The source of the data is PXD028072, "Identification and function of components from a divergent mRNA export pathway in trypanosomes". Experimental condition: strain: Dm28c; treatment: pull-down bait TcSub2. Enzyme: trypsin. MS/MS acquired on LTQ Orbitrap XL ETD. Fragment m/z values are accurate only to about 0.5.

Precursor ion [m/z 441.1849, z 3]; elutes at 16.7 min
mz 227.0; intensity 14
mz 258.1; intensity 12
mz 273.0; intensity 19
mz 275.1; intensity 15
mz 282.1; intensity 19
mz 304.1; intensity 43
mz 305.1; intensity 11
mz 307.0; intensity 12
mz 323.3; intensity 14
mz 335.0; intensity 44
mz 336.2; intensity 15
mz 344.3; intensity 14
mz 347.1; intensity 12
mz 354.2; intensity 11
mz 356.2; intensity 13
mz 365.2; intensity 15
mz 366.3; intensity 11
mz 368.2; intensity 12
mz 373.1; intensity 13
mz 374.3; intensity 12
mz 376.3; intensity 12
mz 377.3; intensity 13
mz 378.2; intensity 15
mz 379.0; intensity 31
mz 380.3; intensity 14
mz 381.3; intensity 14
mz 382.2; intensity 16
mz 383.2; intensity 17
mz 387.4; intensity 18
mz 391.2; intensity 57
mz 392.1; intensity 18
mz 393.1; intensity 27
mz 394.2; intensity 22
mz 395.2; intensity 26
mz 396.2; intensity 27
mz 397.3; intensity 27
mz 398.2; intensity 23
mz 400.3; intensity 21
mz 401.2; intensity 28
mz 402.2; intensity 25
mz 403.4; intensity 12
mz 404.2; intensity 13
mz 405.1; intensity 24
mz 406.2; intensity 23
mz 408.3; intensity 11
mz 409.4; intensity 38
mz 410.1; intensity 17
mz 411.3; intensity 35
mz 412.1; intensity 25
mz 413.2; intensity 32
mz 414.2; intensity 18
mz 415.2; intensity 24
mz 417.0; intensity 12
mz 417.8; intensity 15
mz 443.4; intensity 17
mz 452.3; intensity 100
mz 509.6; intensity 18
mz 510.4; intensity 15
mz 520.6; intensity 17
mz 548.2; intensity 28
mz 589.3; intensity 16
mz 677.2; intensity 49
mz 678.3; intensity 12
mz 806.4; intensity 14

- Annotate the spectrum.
  b3 at 282.1 | y2 at 304.1 | b6++ at 323.3 | y7++ at 452.3 | b9++ at 509.6 | y4 at 548.2 | y9++ at 589.3 | y5 at 677.2 | y5 13C at 678.3 | y6 at 806.4

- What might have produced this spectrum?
  - GSHHPEEDEER [0.99]

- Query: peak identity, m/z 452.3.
  The annotation at m/z 452.3 is y7++, which stands for the last 7 residues (PEEDEER), charge 2+.

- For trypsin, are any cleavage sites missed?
  There are none.